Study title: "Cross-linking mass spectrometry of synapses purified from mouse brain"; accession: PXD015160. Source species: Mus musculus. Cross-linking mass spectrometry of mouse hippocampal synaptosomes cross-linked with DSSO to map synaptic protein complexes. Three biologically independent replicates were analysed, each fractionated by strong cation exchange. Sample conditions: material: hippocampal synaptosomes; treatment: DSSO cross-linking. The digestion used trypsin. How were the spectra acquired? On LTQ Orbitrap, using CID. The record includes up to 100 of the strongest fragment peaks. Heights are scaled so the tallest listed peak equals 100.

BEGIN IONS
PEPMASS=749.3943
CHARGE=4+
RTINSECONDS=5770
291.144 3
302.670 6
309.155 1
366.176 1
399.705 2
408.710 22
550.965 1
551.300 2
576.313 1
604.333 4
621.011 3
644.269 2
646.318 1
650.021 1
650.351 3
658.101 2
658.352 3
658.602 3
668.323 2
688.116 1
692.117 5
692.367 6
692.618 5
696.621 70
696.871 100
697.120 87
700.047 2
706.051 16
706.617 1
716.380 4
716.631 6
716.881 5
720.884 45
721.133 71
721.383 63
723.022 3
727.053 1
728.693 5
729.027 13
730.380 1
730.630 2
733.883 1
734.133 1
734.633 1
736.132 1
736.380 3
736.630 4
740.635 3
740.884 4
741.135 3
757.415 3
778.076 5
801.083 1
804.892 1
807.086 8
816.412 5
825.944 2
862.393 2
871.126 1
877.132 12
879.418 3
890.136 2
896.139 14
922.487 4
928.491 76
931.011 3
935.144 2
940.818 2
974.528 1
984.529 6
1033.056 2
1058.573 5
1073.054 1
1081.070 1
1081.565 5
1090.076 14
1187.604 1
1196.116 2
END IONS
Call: NPPGPISSEPASPLHTIVIRDPDAAMRR, very strong, 99%
Mods: none
Elemental formula: C129H212N40O40S
Precursor error: -0.8 ppm
Intensity explained: 85%
Protein match: SLIT-ROBO Rho GTPase-activating protein 3 (Srgap3, Q812A2)
Residues: 1000-1027
Organism: Mus musculus
Measured neutral mass: 2993.548 Da
Order not fixed by the main ion series: P5-I6, S8-E9, P10-A11, P13-L14, T16-I17, V18-D21, P22-D23, A24-R27
Fragment assignments:
b3-H2O: 291.144
y5²⁺: 302.670
b3: 309.155
b4: 366.176
y7-H2O²⁺: 399.705
y7²⁺: 408.710
y14³⁺: 550.965
y14³⁺ isotope: 551.300
b6: 576.313
y5: 604.333
y16³⁺: 621.011
b7-NH3: 646.318
y17³⁺: 650.021
y11²⁺: 650.351
y26⁴⁺: 696.621
y26⁴⁺ isotope: 696.871
y26⁴⁺ 2nd isotope: 697.120
y19³⁺: 706.051
y27⁴⁺: 720.884
y27⁴⁺ isotope: 721.133
y27⁴⁺ 2nd isotope: 721.383
b21³⁺: 727.053
y13²⁺: 757.415
y21³⁺: 778.076
y22³⁺: 807.086
y7: 816.412
y14²⁺: 825.944
b9-NH3: 862.393
y24³⁺: 877.132
b9: 879.418
y25³⁺: 896.139
y26³⁺: 928.491
y16²⁺: 931.011
b27³⁺: 940.818
y17²⁺: 974.528
y19²⁺: 1058.573
b21-H2O²⁺: 1081.070
b21-NH3²⁺: 1081.565
b21²⁺: 1090.076
b23-NH3²⁺: 1187.604
b23²⁺: 1196.116